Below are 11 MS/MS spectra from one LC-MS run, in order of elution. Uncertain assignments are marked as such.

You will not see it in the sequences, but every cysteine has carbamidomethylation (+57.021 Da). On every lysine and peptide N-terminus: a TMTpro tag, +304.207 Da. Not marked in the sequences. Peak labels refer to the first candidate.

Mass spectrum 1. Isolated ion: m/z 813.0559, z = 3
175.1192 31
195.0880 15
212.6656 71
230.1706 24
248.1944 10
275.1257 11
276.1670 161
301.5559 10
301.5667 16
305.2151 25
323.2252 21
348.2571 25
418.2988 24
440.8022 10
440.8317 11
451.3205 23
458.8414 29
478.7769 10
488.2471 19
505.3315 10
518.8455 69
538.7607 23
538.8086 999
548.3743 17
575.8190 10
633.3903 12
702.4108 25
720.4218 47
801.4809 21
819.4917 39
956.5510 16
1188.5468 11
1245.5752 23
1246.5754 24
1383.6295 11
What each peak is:
y1: 175.1192
y2: 276.1670
cleaved tag: 305.2151
b1: 418.2988
b6^2: 478.7769
y4: 488.2471
b2: 505.3315
b8^2: 575.8190
b3: 633.3903
b4-18: 702.4108
b4: 720.4218
b5-18: 801.4809
b5: 819.4917
b6: 956.5510
y12-98: 1188.5468
y13-98: 1245.5752
y13-98 isotope: 1246.5754
Assignment: LSQSVHHGASSEGSLS[Phospho]PDTR at M+1
Match confidence: weak
Close rivals: LSQSVHHGASSEGS[Phospho]LSPDTR at M+1 (very weak); LSQSVHHGASS[Phospho]EGSLSPDTR at M+1 (very weak); LSQSVHHGAS[Phospho]SEGSLSPDTR at M+1 (very weak)
Positional isomers that this scan does not fully resolve.

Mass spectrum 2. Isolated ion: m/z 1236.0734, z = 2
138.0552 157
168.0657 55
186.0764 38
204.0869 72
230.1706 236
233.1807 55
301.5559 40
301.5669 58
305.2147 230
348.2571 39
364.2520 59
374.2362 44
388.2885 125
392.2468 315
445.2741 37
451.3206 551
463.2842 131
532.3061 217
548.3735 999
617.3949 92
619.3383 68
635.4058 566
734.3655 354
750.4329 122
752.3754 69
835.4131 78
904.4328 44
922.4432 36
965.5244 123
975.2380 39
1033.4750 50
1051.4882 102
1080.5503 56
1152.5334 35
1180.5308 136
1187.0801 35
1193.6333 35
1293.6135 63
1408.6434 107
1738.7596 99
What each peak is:
cleaved tag: 305.2147
a1: 364.2520
b1: 392.2468
b2-18: 445.2741
y1: 451.3206
b2: 463.2842
b3-18: 532.3061
y2: 548.3735
y3-18: 617.3949
b4-18: 619.3383
y3: 635.4058
b5-18: 734.3655
y4: 750.4329
b5: 752.3754
b6-98: 835.4131
b7-98: 922.4432
y6: 965.5244
b8-98: 1051.4882
b9-98: 1180.5308
b10-98: 1293.6135
Assignment: SASSDT[Phospho]SEELNSQDSPK at M+1
Match confidence: very weak
Close rivals: SAS[Phospho]SDTSEELNSQDSPK at M+1 (very weak); SASSDTS[Phospho]EELNSQDSPK at M+1 (very weak); SASS[Phospho]DTSEELNSQDSPK at M+1 (very weak)
Positional isomers that this scan does not fully resolve.

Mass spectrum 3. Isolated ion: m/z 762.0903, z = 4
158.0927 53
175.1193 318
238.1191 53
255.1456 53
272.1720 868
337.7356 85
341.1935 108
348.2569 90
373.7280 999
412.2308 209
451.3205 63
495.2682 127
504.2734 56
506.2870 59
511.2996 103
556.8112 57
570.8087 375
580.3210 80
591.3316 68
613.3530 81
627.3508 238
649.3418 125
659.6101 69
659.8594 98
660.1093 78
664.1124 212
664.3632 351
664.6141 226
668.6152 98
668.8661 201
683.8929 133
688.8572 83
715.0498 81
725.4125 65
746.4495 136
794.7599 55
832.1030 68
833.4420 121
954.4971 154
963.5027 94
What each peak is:
y1-17: 158.0927
y1: 175.1193
y2-17: 255.1456
y2: 272.1720
y3-98: 341.1935
a1: 348.2569
b4^2: 373.7280
y4-98: 412.2308
b7^2: 506.2870
y5-98: 511.2996
b8^2: 570.8087
b9^2: 627.3508
b10^2: 683.8929
b11-98^2: 725.4125
b4: 746.4495
Assignment: ARVDHGAEIIT[Phospho]QS[Phospho]PSRSS[Phospho]VAS[Phospho]PR
Match confidence: very weak
Close rivals: ARVDHGAEIIT[Phospho]QS[Phospho]PSRS[Phospho]SVAS[Phospho]PR (very weak); ARVDHGAEIIT[Phospho]QS[Phospho]PS[Phospho]RSSVAS[Phospho]PR (very weak); ARVDHGAEIITQS[Phospho]PSRS[Phospho]S[Phospho]VAS[Phospho]PR (very weak)
Positional isomers that this scan does not fully resolve.

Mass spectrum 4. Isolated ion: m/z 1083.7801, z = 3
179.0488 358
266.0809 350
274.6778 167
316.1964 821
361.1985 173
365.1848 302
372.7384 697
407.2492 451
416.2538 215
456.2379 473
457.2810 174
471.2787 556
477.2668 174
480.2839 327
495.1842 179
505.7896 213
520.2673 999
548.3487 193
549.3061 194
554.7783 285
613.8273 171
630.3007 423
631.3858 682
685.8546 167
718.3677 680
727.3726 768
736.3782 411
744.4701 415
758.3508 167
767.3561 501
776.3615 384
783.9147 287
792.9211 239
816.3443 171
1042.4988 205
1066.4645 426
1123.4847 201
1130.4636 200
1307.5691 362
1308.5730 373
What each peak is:
y1: 179.0488
y2: 266.0809
b2^2: 274.6778
b3-98^2: 316.1964
b3^2: 365.1848
b4-98^2: 372.7384
b5-98^2: 456.2379
b6-98^2: 520.2673
b2: 548.3487
b3-98: 631.3858
b4-98: 744.4701
y10-64: 1066.4645
y11-64: 1123.4847
y10: 1130.4636
Assignment: SRT[Phospho]LS[Phospho]QSSESGTLPS[Phospho]GPPGHTM[Oxidation]EVSC
Match confidence: very weak
Close rivals: SRT[Phospho]LS[Phospho]QSS[Phospho]ESGTLPSGPPGHTM[Oxidation]EVSC (very weak); SRT[Phospho]LS[Phospho]QSSES[Phospho]GTLPSGPPGHTM[Oxidation]EVSC (very weak); SRT[Phospho]LSQSS[Phospho]ESGTLPS[Phospho]GPPGHTM[Oxidation]EVSC (very weak)
Positional isomers that this scan does not fully resolve.

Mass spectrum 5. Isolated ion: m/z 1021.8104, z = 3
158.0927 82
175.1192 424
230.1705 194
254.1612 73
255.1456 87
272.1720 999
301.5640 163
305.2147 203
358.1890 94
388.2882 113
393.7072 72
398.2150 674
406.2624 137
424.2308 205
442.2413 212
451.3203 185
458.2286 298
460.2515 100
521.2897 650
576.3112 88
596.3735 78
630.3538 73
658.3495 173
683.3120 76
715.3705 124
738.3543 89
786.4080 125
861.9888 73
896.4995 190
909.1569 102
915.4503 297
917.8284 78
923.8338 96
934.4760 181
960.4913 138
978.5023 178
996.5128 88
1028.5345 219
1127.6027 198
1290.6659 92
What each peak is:
y1-17: 158.0927
y1: 175.1192
y2-18: 254.1612
y2-17: 255.1456
y2: 272.1720
cleaved tag: 305.2147
b4^2: 358.1890
b5^2: 393.7072
b1: 406.2624
y4-98: 442.2413
b6^2: 458.2286
b2: 521.2897
internal-YK: 596.3735
a3: 630.3538
b3: 658.3495
b4: 715.3705
b5: 786.4080
b10^2: 861.9888
b11-98^2: 896.4995
b6: 915.4503
b7: 1028.5345
b8: 1127.6027
b9: 1290.6659
Assignment: TDHGAEIVYKS[Phospho]PVVS[Phospho]GDTS[Phospho]PR
Match confidence: strong

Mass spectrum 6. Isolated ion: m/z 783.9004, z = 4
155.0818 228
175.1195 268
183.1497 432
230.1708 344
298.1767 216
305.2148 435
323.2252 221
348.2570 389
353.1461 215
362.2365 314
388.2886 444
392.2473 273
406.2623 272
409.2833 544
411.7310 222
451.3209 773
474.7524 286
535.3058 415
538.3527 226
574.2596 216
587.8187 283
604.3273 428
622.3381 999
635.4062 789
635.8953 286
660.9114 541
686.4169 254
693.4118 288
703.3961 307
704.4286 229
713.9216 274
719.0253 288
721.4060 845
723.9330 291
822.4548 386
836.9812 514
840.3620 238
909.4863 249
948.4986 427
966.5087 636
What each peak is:
internal-GP: 155.0818
internal-PLS: 298.1767
cleaved tag: 305.2148
b1: 406.2623
y1: 451.3209
b2: 535.3058
y2: 538.3527
b3-18: 604.3273
b3: 622.3381
y3: 635.4062
y7-98^2: 660.9114
a4: 693.4118
b4-18: 703.3961
y4-98: 704.4286
b4: 721.4060
b5: 822.4548
b6: 909.4863
b7-18: 948.4986
b7: 966.5087
Assignment: TESVTSGPLSPEGS[Phospho]PSKS[Phospho]PSK at M+1
Match confidence: weak
Close rivals: TESVTSGPLS[Phospho]PEGSPSKS[Phospho]PSK at M+1 (weak)
Positional isomers that this scan does not fully resolve.

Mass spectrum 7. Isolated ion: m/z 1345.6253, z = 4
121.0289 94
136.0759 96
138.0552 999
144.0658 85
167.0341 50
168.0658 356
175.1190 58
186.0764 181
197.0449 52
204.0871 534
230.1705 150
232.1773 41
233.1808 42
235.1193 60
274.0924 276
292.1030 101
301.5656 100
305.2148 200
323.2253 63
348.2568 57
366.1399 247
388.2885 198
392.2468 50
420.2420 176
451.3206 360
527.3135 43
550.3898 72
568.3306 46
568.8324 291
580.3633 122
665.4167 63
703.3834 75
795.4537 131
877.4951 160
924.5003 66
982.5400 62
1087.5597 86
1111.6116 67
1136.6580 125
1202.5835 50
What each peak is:
imm(Y): 136.0759
cleaved tag: 305.2148
a1: 392.2468
b1: 420.2420
y1: 451.3206
b5^2: 527.3135
b6-98^2: 568.8324
y2: 580.3633
b9-98^2: 703.3834
y4: 795.4537
y5: 924.5003
y6: 1087.5597
b6-98: 1136.6580
y7: 1202.5835
Assignment: DSGGKT[Phospho]PGDFNYAYQKPENAAGS[Phospho]PDEEDYDYESQEK at M+1
Match confidence: weak
Close rivals: DSGGKT[Phospho]PGDFNY[Phospho]AYQKPENAAGSPDEEDYDYESQEK at M+1 (very weak); DSGGKT[Phospho]PGDFNYAY[Phospho]QKPENAAGSPDEEDYDYESQEK at M+1 (very weak); DSGGKT[Phospho]PGDFNYAYQKPENAAGSPDEEDY[Phospho]DYESQEK at M+1 (very weak)
Positional isomers that this scan does not fully resolve.

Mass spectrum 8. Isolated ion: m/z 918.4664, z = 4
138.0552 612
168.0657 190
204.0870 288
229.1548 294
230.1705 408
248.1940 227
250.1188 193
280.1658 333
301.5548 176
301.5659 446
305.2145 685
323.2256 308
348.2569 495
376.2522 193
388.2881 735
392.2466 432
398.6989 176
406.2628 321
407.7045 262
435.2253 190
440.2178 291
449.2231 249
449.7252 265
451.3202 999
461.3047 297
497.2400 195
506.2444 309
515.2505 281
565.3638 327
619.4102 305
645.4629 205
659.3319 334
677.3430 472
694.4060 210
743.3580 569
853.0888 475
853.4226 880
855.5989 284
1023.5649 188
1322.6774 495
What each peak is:
cleaved tag: 305.2145
b1: 406.2628
b5-98^2: 407.7045
y1: 451.3202
b7-98^2: 515.2505
y2: 565.3638
internal-LVK: 645.4629
b4-98: 677.3430
y3: 694.4060
internal-PLLVK: 855.5989
y6: 1023.5649
y9: 1322.6774
Assignment: TSS[Phospho]DHTNPTS[Phospho]PLLVKPSDLSEENK at M+2
Match confidence: weak
Close rivals: TS[Phospho]SDHTNPTS[Phospho]PLLVKPSDLSEENK at M+2 (very weak); TSS[Phospho]DHTNPT[Phospho]SPLLVKPSDLSEENK at M+2 (very weak)
Positional isomers that this scan does not fully resolve.

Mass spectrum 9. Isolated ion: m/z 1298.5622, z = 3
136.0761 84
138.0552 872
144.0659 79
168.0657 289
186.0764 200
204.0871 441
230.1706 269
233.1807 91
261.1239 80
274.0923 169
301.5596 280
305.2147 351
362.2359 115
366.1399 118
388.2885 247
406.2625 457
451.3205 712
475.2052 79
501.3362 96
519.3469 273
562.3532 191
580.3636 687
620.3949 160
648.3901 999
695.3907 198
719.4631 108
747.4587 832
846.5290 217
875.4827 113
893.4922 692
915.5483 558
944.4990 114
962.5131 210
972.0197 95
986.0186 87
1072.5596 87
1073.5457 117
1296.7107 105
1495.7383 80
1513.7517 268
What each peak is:
imm(Y): 136.0761
internal-PY: 261.1239
cleaved tag: 305.2147
b1: 406.2625
y1: 451.3205
b2-18: 501.3362
b2: 519.3469
y2-18: 562.3532
y2: 580.3636
a3: 620.3949
b3: 648.3901
y3: 695.3907
a4: 719.4631
b4: 747.4587
b5: 846.5290
y5-18: 875.4827
y5: 893.4922
b6-18: 915.5483
y6-98: 962.5131
y10-98: 1513.7517
Assignment: TLEVVSPS[Phospho]QS[Phospho]VTGS[Phospho]AGHTPYYQS[Phospho]PTDEK
Match confidence: very weak
Close rivals: TLEVVSPS[Phospho]QS[Phospho]VT[Phospho]GSAGHTPYYQS[Phospho]PTDEK (very weak); TLEVVSPS[Phospho]QSVT[Phospho]GS[Phospho]AGHTPYYQS[Phospho]PTDEK (very weak); TLEVVSPSQS[Phospho]VT[Phospho]GS[Phospho]AGHTPYYQS[Phospho]PTDEK (very weak)
Positional isomers that this scan does not fully resolve.

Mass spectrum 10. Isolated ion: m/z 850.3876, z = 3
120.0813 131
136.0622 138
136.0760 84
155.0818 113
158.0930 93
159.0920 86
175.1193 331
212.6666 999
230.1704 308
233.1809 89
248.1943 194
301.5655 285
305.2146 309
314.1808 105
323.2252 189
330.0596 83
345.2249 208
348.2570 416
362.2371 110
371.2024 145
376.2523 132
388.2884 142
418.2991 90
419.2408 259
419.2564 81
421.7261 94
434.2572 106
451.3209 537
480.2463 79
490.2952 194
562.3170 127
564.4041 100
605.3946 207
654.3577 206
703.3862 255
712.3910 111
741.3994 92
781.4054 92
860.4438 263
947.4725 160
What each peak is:
imm(F): 120.0813
y1-17: 158.0930
y1: 175.1193
cleaved tag: 305.2146
b3^2: 314.1808
b1: 362.2371
b4^2: 371.2024
y3: 419.2408
b5^2: 421.7261
b2: 490.2952
b4: 741.3994
y7-98: 860.4438
y8-98: 947.4725
Assignment: GQHNTLS[Phospho]PFHSPFQS[Phospho]PFR at M+1
Match confidence: moderate
Close rivals: GQHNTLS[Phospho]PFHS[Phospho]PFQSPFR at M+1 (very weak); GQHNTLSPFHS[Phospho]PFQS[Phospho]PFR at M+1 (very weak)
Positional isomers that this scan does not fully resolve.

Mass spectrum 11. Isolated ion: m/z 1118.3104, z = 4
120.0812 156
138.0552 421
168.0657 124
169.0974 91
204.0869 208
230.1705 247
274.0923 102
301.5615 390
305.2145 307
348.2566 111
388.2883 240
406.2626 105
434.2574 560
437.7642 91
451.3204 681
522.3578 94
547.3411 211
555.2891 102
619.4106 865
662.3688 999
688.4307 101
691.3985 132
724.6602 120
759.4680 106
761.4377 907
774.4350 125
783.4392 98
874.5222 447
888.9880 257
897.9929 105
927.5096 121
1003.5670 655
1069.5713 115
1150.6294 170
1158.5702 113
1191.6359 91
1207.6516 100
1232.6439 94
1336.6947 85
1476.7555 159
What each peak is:
imm(F): 120.0812
internal-AP: 169.0974
cleaved tag: 305.2145
a1: 406.2626
b1: 434.2574
y1: 451.3204
y2: 522.3578
b2: 547.3411
y13^3: 555.2891
y3: 619.4106
b3: 662.3688
y4-98: 688.4307
y11-98^2: 691.3985
y5-98: 759.4680
b4: 761.4377
y13-98^2: 783.4392
b5: 874.5222
y16-98^2: 897.9929
b6: 1003.5670
b7: 1150.6294
b8: 1207.6516
b9: 1336.6947
b11-98: 1476.7555
Assignment: EIDVLEFGES[Phospho]APAASKENSAAPSPGRPQSAS[Phospho]PAK at M+2
Match confidence: weak
Close rivals: EIDVLEFGESAPAAS[Phospho]KENSAAPSPGRPQSAS[Phospho]PAK at M+2 (very weak); EIDVLEFGESAPAASKENS[Phospho]AAPSPGRPQSAS[Phospho]PAK at M+2 (very weak); EIDVLEFGESAPAASKENSAAPS[Phospho]PGRPQSAS[Phospho]PAK at M+2 (very weak)
Positional isomers that this scan does not fully resolve.

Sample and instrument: The sample was obtained from Mus musculus. Brain proteome and phosphoproteome of APP knock-in (NL-G-F) mice were profiled with TMT labelling and compared with wild type controls to understand molecular changes in amyloid pathology. The sample: material: brain. Peptides were produced with trypsin as the protease. Precursors were fragmented using HCD; instrument: Q Exactive HF.